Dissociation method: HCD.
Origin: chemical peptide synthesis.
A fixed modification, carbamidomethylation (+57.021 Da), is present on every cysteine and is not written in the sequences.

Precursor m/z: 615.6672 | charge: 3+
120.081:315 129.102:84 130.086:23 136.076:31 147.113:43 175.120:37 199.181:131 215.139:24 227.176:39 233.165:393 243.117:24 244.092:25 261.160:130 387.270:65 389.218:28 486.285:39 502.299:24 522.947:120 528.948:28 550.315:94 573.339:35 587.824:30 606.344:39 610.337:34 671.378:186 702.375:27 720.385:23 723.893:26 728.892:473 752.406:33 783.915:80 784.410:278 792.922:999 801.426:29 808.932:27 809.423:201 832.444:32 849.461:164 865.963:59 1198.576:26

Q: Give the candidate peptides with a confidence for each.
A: FLQDLEQRLEADVLR
Confidence: confident

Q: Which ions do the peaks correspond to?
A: 120.08 imm F; 175.12 y1; 233.17 a2; 244.09 int(QD); 261.16 b2; 387.27 y3; 389.22 b3; 486.29 y8(2+); 502.30 y4; 528.95 y13(3+); 550.32 y9(2+); 573.34 y5; 671.38 y11(2+); 702.38 y6; 720.39 y12-NH3(2+); 728.89 y12(2+); 783.92 y13-H2O(2+); 784.41 y13-NH3(2+); 792.92 y13(2+); 849.46 y14(2+)